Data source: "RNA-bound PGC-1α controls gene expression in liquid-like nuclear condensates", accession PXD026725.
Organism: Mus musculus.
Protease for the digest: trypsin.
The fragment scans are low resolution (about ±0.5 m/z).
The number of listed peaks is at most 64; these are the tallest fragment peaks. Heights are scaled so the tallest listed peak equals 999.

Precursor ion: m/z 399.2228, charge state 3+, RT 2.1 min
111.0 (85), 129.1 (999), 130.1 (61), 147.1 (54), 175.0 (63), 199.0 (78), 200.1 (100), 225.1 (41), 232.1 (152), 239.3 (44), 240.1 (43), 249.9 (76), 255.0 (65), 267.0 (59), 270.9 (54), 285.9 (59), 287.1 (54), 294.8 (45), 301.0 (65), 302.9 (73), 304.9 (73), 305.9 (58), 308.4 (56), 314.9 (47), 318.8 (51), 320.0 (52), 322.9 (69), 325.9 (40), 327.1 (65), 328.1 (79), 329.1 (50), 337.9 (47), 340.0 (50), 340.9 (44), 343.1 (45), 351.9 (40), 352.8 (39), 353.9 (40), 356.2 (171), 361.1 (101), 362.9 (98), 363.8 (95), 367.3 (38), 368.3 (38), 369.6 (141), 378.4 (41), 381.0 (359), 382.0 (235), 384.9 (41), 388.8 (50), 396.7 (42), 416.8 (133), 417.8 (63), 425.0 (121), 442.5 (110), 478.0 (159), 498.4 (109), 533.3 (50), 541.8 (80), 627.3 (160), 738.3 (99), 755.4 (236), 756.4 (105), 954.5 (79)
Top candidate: LKAKQEHEGR (0.99)
Mods: none | Chemical formula: C50H86N18O16 | Calculated monoisotopic mass: 1194.6469 Da | Precursor mass error: -0.3 ppm | Bonds covered: 8 of 9 | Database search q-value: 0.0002 | Precursor neutral mass: 1194.647 Da
Explained peaks:
225.1: b2-NH3+
232.1: y2+
343.1: y3-H2O+
361.1: y3+
378.4: y6++
442.5: y7++
478.0: y8++
498.4: y4+
541.8: y9++
627.3: y5+
738.3: y6-NH3+
755.4: y6+
756.4: y6+ M+1
954.5: y8+